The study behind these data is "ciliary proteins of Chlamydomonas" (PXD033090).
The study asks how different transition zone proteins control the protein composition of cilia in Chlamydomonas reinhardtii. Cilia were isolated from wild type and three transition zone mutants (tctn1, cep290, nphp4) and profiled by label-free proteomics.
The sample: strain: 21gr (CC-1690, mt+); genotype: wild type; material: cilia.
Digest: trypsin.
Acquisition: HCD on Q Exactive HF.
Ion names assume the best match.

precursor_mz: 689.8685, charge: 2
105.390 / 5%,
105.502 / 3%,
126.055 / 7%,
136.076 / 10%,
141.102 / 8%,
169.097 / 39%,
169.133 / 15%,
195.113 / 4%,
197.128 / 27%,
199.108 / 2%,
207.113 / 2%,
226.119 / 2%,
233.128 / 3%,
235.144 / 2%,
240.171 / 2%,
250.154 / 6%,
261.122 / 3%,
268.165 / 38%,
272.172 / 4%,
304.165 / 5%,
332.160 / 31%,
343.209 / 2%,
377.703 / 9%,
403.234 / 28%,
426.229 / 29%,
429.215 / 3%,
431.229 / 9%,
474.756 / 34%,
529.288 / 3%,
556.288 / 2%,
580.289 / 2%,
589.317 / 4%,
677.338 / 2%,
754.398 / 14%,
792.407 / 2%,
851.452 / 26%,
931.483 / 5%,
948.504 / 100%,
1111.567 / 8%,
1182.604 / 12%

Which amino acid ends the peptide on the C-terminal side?
R, arginine.

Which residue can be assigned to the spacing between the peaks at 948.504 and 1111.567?
The match is tyrosine (Y): gap 163.063, residue mass 163.063.

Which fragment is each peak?
y2 = 272.172, y3 = 343.209, y4 = 529.288, y6 = 754.398, y6++ = 377.703, y7 = 851.452, y7++ = 426.229, y8 = 948.504, y8++ = 474.756, y9 = 1111.567, y9++ = 556.288, y10 = 1182.604, b2 = 197.128, b3 = 268.165, b4 = 431.229, y8-NH3 = 931.483, b3-H2O = 250.154, a2 = 169.133, a3 = 240.171, a4 = 403.234, int. PA-CO = 141.102, int. PA = 169.097, int. PP = 195.113, int. PQ = 226.119, int. YP-CO = 233.128, int. YP = 261.122, int. PAY = 332.160, int. PAYP = 429.215, int. PPQWA = 580.289, int. PPPQWA = 677.338, imm. Y = 136.076

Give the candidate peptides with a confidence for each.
{"VPAYPPPQWAPR": "99%"}

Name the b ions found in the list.
b2, b3 and b4.

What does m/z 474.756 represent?
m/z 474.756 is y8++: the last 8 residues (PPPQWAPR), charge 2+.

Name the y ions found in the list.
y2, y3, y4, y6, y7, y8, y9 and y10.

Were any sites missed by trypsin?
No missed cleavages.